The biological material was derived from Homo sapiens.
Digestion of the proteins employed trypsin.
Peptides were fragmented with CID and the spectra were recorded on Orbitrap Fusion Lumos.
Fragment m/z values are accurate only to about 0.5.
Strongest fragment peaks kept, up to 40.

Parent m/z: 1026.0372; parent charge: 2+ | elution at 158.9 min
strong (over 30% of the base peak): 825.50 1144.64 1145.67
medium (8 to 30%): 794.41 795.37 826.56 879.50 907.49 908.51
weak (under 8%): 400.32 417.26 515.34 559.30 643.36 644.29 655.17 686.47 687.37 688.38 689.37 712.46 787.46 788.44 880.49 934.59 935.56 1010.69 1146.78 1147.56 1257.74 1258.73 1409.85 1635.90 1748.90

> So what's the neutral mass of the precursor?
Taking the proton mass 1.00728 off the m/z and then multiplying by 2 gives 2050.060 Da.

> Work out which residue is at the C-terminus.
Arginine, written R.

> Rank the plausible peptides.
(+229.16)-GIDQC(+47.98)IPLFVEAALER
ID confidence: fairly high

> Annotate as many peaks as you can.
1144.64 = y10, 907.49 = b6, 794.41 = b5, 908.51 = b6 isotope, 795.37 = b5 isotope, 879.50 = a6, 688.38 = y6, 643.36 = b4, 787.46 = y7, 1257.74 = y11, 515.34 = b3, 644.29 = b4 isotope, 559.30 = y5, 417.26 = y3

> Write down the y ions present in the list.
y3, y5, y6, y7, y10 and y11.